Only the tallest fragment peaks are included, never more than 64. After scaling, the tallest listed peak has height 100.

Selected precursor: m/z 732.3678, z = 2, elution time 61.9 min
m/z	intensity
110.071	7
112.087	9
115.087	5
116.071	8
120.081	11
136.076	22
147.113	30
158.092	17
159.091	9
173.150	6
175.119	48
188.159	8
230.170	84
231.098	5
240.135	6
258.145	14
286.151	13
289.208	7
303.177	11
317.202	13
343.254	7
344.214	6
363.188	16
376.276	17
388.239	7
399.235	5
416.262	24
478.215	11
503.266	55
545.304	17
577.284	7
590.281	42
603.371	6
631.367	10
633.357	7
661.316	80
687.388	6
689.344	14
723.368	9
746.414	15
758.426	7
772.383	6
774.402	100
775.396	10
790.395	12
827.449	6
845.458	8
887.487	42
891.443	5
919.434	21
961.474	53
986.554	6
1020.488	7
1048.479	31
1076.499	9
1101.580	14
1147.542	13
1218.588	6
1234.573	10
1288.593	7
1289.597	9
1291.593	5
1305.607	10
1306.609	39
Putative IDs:
1. (tmt)-SADWTEELGAR: 0.99
Mods: a TMT 6/10/11-plex tag on the N-terminus | Elemental formula: C60[13C]4H99N16[15N]O22 | Calculated mass: 1462.7255 Da | Mass error: -3.0 ppm | Intensity explained: 46% | Bond coverage: 10 of 10 | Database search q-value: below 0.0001 | Order not shown by the fragments: none
Ion assignments:
imm. R-NH3	112.087
y1-NH3	158.092
imm. W	159.091
y1	175.119
whole tag	230.170
y3-NH3	286.151
a1	289.208
y3	303.177
b1	317.202
b2	388.239
y4-NH3	399.235
y4	416.262
b3	503.266
y5	545.304
b4	689.344
prec-H2O++	723.368
b5-H2O	772.383
y7	775.396
b5	790.395
a6	891.443
b6	919.434
y8	961.474
a7	1020.488
b7	1048.479
y9	1076.499
y10	1147.542
b9	1218.588

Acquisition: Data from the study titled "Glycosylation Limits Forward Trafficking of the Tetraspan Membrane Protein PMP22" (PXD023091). Sample organism: Homo sapiens. The study asks how N-glycosylation and ER quality control factors limit plasma membrane trafficking of PMP22 and its Charcot-Marie-Tooth disease variants. Myc-tagged wild type, glycosylation-deficient N41Q and unstable L16P PMP22 were expressed in HEK293 cells and co-immunoprecipitated with anti-myc beads; interacting proteins were quantified by TMT 6-plex against mock (untagged) controls. Sample details: strain: HEK293; material: cell lysate; treatment: anti-myc co-immunoprecipitation (PMP22 bait); extract: anti-myc immunoprecipitate; method: TMT 6-plex, MudPIT LC-MS/MS. Protein digestion was performed with trypsin. Fragmentation | HCD.